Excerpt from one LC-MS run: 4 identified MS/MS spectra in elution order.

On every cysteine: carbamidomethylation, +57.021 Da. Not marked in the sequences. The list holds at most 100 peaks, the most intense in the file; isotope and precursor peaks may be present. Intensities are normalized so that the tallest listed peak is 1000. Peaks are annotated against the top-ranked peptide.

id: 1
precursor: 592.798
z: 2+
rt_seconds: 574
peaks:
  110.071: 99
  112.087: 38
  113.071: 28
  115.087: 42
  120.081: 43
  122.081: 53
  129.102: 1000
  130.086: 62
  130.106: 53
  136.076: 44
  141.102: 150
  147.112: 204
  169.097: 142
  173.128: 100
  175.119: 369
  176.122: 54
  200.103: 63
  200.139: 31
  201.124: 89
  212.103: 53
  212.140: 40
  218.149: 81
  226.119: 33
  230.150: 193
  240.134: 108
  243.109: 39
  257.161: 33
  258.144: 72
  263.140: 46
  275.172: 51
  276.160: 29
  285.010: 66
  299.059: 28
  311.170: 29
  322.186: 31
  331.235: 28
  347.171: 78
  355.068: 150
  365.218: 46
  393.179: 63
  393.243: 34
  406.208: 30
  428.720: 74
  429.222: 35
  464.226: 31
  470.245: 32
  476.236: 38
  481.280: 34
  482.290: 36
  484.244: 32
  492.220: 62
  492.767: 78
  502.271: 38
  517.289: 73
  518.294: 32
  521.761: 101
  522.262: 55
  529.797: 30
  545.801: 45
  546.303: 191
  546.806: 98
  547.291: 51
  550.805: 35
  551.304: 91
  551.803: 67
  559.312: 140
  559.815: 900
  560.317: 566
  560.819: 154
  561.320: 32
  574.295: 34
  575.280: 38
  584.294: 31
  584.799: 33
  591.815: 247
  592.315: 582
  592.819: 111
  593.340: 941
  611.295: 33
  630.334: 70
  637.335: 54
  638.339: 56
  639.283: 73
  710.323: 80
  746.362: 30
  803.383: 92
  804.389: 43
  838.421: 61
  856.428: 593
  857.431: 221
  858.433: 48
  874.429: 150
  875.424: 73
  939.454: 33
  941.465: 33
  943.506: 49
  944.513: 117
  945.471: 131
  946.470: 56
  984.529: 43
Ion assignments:
147.112 → y1 +K
276.160 → y2 +E
476.236 → y4 +AE
746.362 → y8
803.383 → y9 +G
874.429 → y10 +A
945.471 → y11 +A
521.761 → y12²⁺ +P
240.134 → b3 +AAP
311.170 → b4 +A
129.102 → y1-H2O
130.086 → y1-NH3
258.144 → y2-H2O
856.428 → y10-H2O
464.226 → y11-H2O²⁺
115.087 → a2
212.140 → a3
584.294 → prec-NH3²⁺
200.103 → int AAG
130.106 → y1-H2O+i
522.262 → y12²⁺+i
584.799 → prec-NH3²⁺+i
804.389 → y9+i
857.431 → y10-H2O+i
858.433 → y10-H2O+2i
946.470 → y11+i
Peptide candidates:
  AAPAAGGAAAAEEK (99%)
Measured neutral mass: 1183.581 Da
Residues whose order the peaks leave open: G7-A10, A11-E12

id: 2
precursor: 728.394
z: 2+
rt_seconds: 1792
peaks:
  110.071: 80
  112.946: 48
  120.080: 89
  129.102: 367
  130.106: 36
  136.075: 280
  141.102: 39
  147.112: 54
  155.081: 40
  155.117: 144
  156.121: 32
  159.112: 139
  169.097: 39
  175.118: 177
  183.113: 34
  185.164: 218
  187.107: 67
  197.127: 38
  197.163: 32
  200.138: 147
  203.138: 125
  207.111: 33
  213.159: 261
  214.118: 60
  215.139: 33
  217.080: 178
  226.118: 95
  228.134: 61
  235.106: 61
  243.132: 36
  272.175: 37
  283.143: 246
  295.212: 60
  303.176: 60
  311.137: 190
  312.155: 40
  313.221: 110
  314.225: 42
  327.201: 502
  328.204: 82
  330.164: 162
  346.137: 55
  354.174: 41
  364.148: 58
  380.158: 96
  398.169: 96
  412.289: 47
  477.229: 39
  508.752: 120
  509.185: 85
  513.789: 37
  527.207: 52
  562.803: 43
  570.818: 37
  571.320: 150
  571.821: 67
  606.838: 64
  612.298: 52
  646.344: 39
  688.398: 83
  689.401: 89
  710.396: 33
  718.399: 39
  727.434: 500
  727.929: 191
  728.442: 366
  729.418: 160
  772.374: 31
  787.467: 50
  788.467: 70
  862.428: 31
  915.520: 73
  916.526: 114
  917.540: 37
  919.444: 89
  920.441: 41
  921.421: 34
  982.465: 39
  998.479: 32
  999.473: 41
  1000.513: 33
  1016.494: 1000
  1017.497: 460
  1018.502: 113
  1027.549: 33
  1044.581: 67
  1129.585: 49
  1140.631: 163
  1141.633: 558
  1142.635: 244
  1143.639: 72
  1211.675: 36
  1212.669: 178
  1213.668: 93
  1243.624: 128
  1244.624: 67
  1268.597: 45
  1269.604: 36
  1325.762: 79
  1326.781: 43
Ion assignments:
175.118 → y1 +R
303.176 → y2 +Q
646.344 → y5 +ITQ(deam)
862.428 → y7 +SE
919.444 → y8 +G
1016.494 → y9 +P
508.752 → y9²⁺
1129.585 → y10 +L
1243.624 → y11 +N
213.159 → b2 +IV
327.201 → b3 +N
998.479 → y9-H2O
999.473 → y9-NH3
185.164 → a2
312.155 → int SEI-H2O
330.164 → int SEI
328.204 → b3+i
920.441 → y8+i
1017.497 → y9+i
1018.502 → y9+2i
1244.624 → y11+i
Peptide candidates:
  IVNLPGSEITQ(deam)QR (90%)
Measured neutral mass: 1454.773 Da
Residues whose order the peaks leave open: I1-V2, S7-E8, I9-Q11

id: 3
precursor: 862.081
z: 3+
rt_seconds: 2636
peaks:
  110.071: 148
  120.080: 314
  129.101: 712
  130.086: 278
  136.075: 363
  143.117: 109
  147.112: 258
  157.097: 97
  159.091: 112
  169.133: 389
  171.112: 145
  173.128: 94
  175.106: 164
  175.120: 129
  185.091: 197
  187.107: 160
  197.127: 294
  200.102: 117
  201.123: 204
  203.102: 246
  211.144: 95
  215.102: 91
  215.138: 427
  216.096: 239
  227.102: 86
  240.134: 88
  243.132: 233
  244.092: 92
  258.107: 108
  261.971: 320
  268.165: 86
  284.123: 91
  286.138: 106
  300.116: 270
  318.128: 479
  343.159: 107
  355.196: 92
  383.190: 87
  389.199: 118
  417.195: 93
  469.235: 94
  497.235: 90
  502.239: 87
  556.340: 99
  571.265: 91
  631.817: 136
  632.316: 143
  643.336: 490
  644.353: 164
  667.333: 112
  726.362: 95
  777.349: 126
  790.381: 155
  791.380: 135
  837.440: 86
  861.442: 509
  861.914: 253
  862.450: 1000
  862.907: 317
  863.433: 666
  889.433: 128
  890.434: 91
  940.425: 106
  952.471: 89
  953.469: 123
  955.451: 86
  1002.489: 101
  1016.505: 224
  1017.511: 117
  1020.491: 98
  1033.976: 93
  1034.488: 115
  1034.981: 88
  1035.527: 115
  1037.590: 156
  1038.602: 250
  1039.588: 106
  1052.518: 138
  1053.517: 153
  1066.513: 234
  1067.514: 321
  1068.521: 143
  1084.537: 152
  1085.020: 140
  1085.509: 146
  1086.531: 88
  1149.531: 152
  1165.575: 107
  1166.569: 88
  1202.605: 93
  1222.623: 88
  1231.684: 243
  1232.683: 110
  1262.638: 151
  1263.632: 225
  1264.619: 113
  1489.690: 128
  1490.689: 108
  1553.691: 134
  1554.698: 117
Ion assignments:
147.112 → y1 +K
643.336 → y6
790.381 → y7 +M(ox)
889.433 → y8 +V
1020.491 → y9 +M
1149.531 → y10 +E
1553.691 → y14
777.349 → y14²⁺
1033.976 → y19²⁺
203.102 → b2 +TT
318.128 → b3 +D
417.195 → b4 +V
129.101 → y1-H2O
130.086 → y1-NH3
1002.489 → y9-H2O
502.239 → y9-NH3²⁺
1489.690 → y14-CH4SO
185.091 → b2-H2O
300.116 → b3-H2O
175.106 → a2
389.199 → a4
286.138 → int GVE
343.159 → int DNI
497.235 → int PGDNI
791.380 → y7+i
890.434 → y8+i
1490.689 → y14-CH4SO+i
1554.698 → y14+i
Peptide candidates:
  TTDVTGTIELPEGVEMVM(ox)PGDNIK with a sodium ion in place of a proton (+21.982 Da); the site is not settled (90%)
Measured neutral mass: 2583.221 Da

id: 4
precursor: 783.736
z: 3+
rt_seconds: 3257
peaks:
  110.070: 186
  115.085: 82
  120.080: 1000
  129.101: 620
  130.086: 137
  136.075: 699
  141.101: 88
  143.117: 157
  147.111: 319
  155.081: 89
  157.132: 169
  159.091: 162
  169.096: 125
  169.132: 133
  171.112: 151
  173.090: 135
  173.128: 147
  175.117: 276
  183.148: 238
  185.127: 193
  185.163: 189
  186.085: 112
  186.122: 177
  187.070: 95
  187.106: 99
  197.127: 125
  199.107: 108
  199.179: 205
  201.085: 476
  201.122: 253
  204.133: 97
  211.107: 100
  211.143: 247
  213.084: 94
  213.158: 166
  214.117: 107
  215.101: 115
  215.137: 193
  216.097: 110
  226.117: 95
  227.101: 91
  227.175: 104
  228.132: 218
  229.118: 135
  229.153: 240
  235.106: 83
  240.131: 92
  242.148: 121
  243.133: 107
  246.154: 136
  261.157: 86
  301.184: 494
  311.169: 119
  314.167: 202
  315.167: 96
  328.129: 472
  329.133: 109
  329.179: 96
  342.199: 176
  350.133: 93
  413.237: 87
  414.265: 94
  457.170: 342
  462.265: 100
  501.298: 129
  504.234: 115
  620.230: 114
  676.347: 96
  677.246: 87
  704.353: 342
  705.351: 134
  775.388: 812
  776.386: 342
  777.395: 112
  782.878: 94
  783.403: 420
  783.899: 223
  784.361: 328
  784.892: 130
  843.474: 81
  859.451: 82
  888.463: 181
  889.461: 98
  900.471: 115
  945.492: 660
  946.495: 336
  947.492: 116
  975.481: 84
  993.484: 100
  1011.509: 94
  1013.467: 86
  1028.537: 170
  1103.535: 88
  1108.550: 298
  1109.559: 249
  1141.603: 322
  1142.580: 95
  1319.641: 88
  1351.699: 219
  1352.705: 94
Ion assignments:
147.111 → y1 +K
204.133 → y2 +G
301.184 → y3 +P
414.265 → y4 +L
501.298 → y5 +S
215.101 → b2 +VD
314.167 → b3 +V
413.237 → b4 +V
129.101 → y1-H2O
130.086 → y1-NH3
186.122 → y2-H2O
242.148 → y5-H2O²⁺
187.106 → a2
120.080 → F immonium
Peptide candidates:
  VDVVSAEESIFSGDAELVSLPGK isolated at M+1 (90%)
Measured neutral mass: 2348.186 Da (M+1 peak)
Residues whose order the peaks leave open: V1-D2, S5-V18

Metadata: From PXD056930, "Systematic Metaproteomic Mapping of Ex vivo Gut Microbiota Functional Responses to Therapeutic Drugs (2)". Ex vivo fecal microbiota cultured with drugs; proteins trypsin-digested; label-free nanoLC-MS/MS on C18 tip column, 1 h gradient, Orbitrap Exploris 480, DDA top-15 HCD. Digested with trypsin. The spectra come from Orbitrap Exploris 480, and fragmentation was by HCD.